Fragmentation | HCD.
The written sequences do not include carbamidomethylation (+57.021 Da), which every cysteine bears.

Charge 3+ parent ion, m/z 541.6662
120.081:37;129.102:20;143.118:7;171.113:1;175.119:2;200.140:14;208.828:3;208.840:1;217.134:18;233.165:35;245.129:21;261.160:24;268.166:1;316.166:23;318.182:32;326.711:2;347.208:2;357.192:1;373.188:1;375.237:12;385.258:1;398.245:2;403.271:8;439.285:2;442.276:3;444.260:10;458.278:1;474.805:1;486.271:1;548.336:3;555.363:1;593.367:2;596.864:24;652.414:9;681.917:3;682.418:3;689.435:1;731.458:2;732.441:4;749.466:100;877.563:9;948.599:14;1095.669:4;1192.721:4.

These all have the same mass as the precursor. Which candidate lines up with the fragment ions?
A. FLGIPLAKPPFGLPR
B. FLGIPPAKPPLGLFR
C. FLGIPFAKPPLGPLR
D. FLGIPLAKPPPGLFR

C. Totals of matched b and y ions: 10 for A, 8 for B, 19 for C and 8 for D.

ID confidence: very high, 99%
Ions assigned: [(120.081, "imm F"), (143.118, "LG-CO internal"), (171.113, "LG internal"), (175.119, "y1"), (200.140, "AK internal"), (217.134, "PF-CO internal"), (233.165, "a2"), (245.129, "PF internal"), (261.160, "b2"), (268.166, "GIP internal"), (316.166, "PFA internal"), (318.182, "b3"), (326.711, "y6²⁺"), (347.208, "FAK internal"), (375.237, "y7²⁺"), (385.258, "y3"), (439.285, "y8²⁺"), (442.276, "y4"), (444.260, "PFAK internal"), (474.805, "y9²⁺"), (548.336, "y10²⁺"), (555.363, "y5"), (596.864, "y11²⁺"), (652.414, "y6"), (681.917, "y13²⁺"), (682.418, "y13²⁺+i"), (732.441, "y7-NH3"), (749.466, "y7"), (877.563, "y8"), (948.599, "y9"), (1095.669, "y10"), (1192.721, "y11")]